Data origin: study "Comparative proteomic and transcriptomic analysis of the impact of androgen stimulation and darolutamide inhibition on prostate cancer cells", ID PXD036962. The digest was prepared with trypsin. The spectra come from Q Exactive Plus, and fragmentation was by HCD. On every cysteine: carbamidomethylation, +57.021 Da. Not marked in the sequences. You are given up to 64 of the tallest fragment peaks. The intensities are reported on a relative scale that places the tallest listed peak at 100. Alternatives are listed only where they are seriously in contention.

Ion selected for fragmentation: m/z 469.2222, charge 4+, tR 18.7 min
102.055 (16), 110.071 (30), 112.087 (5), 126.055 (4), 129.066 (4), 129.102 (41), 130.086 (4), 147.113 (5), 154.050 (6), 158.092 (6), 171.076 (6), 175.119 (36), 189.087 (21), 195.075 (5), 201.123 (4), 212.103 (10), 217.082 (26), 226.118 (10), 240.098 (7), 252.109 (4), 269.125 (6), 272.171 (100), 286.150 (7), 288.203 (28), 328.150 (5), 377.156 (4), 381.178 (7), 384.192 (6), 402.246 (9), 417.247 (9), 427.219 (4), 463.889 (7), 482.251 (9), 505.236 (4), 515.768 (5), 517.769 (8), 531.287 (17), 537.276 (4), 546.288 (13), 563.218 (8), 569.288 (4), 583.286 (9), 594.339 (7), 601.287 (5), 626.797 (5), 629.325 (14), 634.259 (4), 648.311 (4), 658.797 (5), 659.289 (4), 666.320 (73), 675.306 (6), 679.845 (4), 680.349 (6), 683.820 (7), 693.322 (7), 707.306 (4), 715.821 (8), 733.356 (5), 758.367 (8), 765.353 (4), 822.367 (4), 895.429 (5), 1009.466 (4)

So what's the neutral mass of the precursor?
The value is 1872.860 Da, the product of (m/z − 1.00728) and 4.

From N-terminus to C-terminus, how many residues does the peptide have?
15 residues long.

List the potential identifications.
KSEVNDKNHEM(+15.99)EEIR
How sure: confident, 99%

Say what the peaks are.
y1 at 175.119 | y2 at 288.203 | y3 at 417.247 | y4 at 546.288 | y5 at 693.322 | y6 at 822.367 | y9²⁺ at 601.287 | y10²⁺ at 658.797 | y11²⁺ at 715.821 | y12²⁺ at 765.353 | y1-NH3 at 158.092 | y5-CH4SO at 629.325 | y5-H2O at 675.306 | y6-CH4SO at 758.367 | y7-CH4SO at 895.429 | y8-CH4SO at 1009.466 | y9-CH4SO²⁺ at 569.288 | y10-CH4SO²⁺ at 626.797 | y11-CH4SO²⁺ at 683.820 | y11-NH3²⁺ at 707.306 | y12-CH4SO²⁺ at 733.356 | b3-NH3 at 328.150 | b4-NH3 at 427.219 | immonium E at 102.055 | immonium H at 110.071 | immonium R-NH3 at 112.087

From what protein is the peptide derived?
Structural maintenance of chromosomes protein 1A (SMC1A, Q14683), residues 881 to 895.

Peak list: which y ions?
y1, y2, y3, y4, y5, y6, y9, y10, y11 and y12.

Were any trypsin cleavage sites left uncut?
The sequence shows 2: after K1 and K7.